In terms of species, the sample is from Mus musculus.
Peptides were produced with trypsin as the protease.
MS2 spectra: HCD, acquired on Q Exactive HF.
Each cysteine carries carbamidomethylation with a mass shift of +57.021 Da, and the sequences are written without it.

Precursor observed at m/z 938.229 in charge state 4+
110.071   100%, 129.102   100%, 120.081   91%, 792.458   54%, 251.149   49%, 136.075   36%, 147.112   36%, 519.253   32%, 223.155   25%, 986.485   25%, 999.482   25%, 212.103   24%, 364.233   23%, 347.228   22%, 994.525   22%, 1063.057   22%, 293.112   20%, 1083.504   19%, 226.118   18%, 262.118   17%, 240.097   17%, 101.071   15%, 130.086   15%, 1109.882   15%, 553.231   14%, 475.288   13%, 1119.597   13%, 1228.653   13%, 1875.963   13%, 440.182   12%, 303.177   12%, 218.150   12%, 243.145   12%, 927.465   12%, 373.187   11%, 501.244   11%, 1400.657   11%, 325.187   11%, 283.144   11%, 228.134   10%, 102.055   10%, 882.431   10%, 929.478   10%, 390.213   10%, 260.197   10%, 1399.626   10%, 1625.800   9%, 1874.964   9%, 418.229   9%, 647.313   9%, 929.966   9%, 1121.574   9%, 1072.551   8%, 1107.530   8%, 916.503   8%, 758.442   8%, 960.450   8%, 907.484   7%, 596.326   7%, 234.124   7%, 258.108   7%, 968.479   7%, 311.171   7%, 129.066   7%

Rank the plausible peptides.
  FNKEQQNAFYEILHLPNLTEEQRN(deam)GFIQSLK: fairly high, 95%

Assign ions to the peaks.
147.112 y1, 260.197 y2, 347.228 y3, 475.288 y4, 792.458 y7, 907.484 y8, 596.326 y10 2+, 1874.964 y16, 994.525 y17 2+, 1063.057 y18 2+, 1119.597 y19 2+, 262.118 b2, 390.213 b3, 519.253 b4, 647.313 b5, 960.450 b8, 1107.530 b9, 1399.626 b11, 1625.800 b13, 1875.963 b15, 129.102 y1-H2O, 130.086 y1-NH3, 373.187 b3-NH3, 501.244 b4-H2O, 929.478 b15-H2O 2+, 929.966 b15-NH3 2+, 234.124 a2, 212.103 internal PN, 223.155 internal LH-CO, 228.134 internal NL, 240.097 internal EQ-H2O, 243.145 internal NK, 251.149 internal LH, 258.108 internal EQ, 293.112 internal YE, 325.187 internal LPN, 364.233 internal ILH, 440.182 internal FYE, 101.071 immonium Q, 102.055 immonium E, 110.071 immonium H, 120.081 immonium F, 136.075 immonium Y

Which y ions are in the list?
y1, y2, y3, y4, y7, y8, y10, y16, y17, y18 and y19.

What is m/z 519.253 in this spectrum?
At m/z 519.253 the ion is b4, which denotes the first 4 residues (FNKE), charge 1+.